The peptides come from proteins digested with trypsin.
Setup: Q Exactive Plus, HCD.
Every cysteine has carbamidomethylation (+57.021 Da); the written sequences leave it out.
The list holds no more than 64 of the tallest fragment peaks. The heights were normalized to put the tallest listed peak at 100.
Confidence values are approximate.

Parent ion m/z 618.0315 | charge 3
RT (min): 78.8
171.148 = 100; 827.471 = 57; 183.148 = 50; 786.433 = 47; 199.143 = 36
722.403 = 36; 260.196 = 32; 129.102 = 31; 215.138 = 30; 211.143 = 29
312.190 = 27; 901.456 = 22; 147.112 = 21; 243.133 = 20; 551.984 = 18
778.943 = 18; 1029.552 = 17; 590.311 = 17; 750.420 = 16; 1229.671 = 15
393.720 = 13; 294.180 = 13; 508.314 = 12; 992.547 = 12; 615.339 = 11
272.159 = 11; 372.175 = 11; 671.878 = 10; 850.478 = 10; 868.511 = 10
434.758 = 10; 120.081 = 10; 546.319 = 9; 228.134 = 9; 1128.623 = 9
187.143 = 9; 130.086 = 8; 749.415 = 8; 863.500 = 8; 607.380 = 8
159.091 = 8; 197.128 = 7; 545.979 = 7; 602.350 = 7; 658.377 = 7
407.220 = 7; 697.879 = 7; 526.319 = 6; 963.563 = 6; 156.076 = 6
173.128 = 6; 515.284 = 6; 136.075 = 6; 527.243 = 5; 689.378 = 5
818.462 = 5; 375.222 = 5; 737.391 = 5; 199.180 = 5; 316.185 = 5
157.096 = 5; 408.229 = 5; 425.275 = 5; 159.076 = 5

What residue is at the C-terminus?
K (lysine).

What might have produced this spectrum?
{"VVPLTITVKDPVSQDLK": 0.99}

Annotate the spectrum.
| m/z | ion |
|---|---|
| 171.148 | a2 |
| 827.471 | y15²⁺ |
| 183.148 | internal PL-CO |
| 786.433 | y7 |
| 199.143 | b2 |
| 722.403 | y13²⁺ |
| 260.196 | y2 |
| 129.102 | y1-H2O |
| 215.138 | internal LT |
| 211.143 | internal PL |
| 312.190 | internal PLT |
| 901.456 | y8 |
| 147.112 | y1 |
| 551.984 | y15³⁺ |
| 778.943 | y14²⁺ |
| 1029.552 | y9 |
| 590.311 | y5 |
| 1229.671 | y11 |
| 393.720 | y7²⁺ |
| 294.180 | internal PLT-H2O |
| 615.339 | y11²⁺ |
| 671.878 | y12²⁺ |
| 1128.623 | y10 |
| 187.143 | internal LT-CO |
| 130.086 | y1-NH3 |
| 197.128 | internal VP |
| 526.319 | internal PLTIT |
| 515.284 | y9²⁺ |
| 527.243 | internal PVSQD |
| 689.378 | y6 |
| 818.462 | y15-H2O²⁺ |
| 375.222 | y3 |
| 316.185 | internal TIT |
| 425.275 | internal PLTI |